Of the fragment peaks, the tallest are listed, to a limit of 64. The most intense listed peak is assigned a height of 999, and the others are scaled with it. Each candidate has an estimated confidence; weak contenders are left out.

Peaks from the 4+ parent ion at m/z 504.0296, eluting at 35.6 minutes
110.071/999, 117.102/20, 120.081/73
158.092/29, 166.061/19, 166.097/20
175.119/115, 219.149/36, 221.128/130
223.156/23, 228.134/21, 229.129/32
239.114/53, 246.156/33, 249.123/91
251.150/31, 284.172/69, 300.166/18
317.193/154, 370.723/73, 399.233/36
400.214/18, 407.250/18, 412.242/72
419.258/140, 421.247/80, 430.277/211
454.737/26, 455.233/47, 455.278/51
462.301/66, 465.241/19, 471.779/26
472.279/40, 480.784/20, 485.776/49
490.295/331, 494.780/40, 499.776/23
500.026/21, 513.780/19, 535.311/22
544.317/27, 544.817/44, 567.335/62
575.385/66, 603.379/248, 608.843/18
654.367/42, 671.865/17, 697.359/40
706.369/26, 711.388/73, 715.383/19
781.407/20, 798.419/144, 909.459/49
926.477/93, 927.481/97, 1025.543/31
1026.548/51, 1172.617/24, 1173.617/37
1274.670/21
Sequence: (tmtpro)-NAIHTFVQSGSHLAAR, probability 0.99
Molecular formula: C82[13C]7H142N26[15N]2O25; Calculated monoisotopic mass: 2012.0876 Da; Error: +0.8 ppm; Share of listed intensity explained: 88%; Backbone bonds with an ion: 15 of 15; Species: Homo sapiens; Order not shown by the fragments: none
Ions assigned: [(110.071, "H immonium"), (120.081, "F immonium"), (158.092, "y1-NH3+"), (175.119, "y1+"), (221.128, "internal TF-CO"), (223.156, "internal IH-CO"), (228.134, "internal VQ"), (229.129, "y2-NH3+"), (239.114, "internal HT"), (246.156, "y2+"), (249.123, "internal TF"), (251.150, "internal IH"), (284.172, "y5++"), (300.166, "y3-NH3+"), (317.193, "y3+"), (370.723, "b4++"), (412.242, "b5-H2O++"), (419.258, "b1+"), (421.247, "b5++"), (430.277, "y4+"), (454.737, "y9-H2O++"), (455.233, "y9-NH3++"), (462.301, "a2+"), (472.279, "b2-H2O+"), (485.776, "b6-H2O++"), (490.295, "b2+"), (494.780, "b6++"), (499.776, "parent-NH3++++"), (500.026, "parent-NH3++++ 13C"), (535.311, "b7-H2O++"), (544.317, "b7++"), (567.335, "y5+"), (575.385, "a3+"), (603.379, "b3+"), (654.367, "y6+"), (671.865, "b10-NH3++"), (697.359, "y13-NH3++"), (711.388, "y7+"), (798.419, "y8+"), (909.459, "y9-NH3+"), (926.477, "y9+"), (927.481, "y9+ 13C"), (1025.543, "y10+"), (1172.617, "y11+")]

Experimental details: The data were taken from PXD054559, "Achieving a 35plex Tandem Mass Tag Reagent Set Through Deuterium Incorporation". The sample material stems from Homo sapiens. Sample conditions: material: cells. enzyme=trypsin. Fragmentation: HCD.